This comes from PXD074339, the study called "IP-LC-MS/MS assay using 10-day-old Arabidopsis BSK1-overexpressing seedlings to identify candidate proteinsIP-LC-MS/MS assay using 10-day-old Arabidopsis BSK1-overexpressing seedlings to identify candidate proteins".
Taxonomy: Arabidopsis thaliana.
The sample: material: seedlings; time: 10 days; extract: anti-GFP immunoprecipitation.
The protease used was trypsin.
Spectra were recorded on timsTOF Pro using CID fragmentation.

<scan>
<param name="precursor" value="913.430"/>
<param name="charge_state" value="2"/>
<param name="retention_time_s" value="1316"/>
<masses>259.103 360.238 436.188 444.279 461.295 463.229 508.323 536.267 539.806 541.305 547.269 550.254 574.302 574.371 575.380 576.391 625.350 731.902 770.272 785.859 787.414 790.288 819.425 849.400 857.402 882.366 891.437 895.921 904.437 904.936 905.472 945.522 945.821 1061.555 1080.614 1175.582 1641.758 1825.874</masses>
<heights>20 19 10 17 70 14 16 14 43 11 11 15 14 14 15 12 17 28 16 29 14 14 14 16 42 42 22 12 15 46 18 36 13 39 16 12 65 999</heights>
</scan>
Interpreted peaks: 360.24 = y3 | 461.30 = y4 | 574.37 = y5 | 945.52 = y8 | 1175.58 = y10 | 1641.76 = y14 | 463.23 = b4 | 904.44 = precursor-H2O^2 | 904.94 = precursor-NH3^2 | 1825.87 = precursor
Top candidate: LAYDTSDDQQDITRGK - probable, 90%
Modifications: none
Bond coverage: 7 of 15
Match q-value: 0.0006
Neutral mass: 1824.845 Da
Termini: one end was not made by the enzyme